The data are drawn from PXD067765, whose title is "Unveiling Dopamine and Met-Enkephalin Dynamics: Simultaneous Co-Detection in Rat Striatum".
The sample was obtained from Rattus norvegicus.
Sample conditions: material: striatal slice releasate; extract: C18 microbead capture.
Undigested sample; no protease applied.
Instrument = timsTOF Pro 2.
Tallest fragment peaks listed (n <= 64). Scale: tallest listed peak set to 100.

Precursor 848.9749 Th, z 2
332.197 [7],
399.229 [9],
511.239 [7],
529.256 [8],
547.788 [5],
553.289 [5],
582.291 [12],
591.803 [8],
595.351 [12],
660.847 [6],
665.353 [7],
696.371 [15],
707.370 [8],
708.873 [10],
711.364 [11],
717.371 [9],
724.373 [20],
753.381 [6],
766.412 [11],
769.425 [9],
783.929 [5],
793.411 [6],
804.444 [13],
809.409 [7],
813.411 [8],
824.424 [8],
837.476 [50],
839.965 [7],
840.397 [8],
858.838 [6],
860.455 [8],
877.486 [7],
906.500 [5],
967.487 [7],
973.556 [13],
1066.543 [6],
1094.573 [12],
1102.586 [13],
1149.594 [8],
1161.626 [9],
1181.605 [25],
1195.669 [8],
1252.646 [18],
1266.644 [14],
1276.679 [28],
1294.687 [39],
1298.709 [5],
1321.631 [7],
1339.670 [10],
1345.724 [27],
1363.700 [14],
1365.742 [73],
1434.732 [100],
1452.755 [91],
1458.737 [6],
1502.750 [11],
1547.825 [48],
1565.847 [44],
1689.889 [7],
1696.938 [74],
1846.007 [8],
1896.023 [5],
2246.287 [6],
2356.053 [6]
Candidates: {"GKVNPVEIGAESLASLL": 0.99}
PTMs: none | Matched intensity: 55% | Bond coverage: 9 of 16 | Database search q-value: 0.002 | Order not shown by the fragments: G1-N4, P5-V6, G9-E11, A14-S15
Assigned peaks: y(9)+ (860.46), y(10)+ (973.56), y(11)+ (1102.59), y(13)+ (1298.71), b(4)+ (399.23), b(6)+ (595.35), b(8)+ (837.48), b(11)+ (1094.57), b(11)++ (547.79), b(12)+ (1181.61), b(13)+ (1294.69), b(15)+ (1452.76), b(16)+ (1565.85), b(7)-NH3+ (707.37), b(13)-H2O+ (1276.68), b(15)-H2O+ (1434.73), b(16)-H2O+ (1547.83), precursor-H2O++ (839.97), precursor+ (1696.94)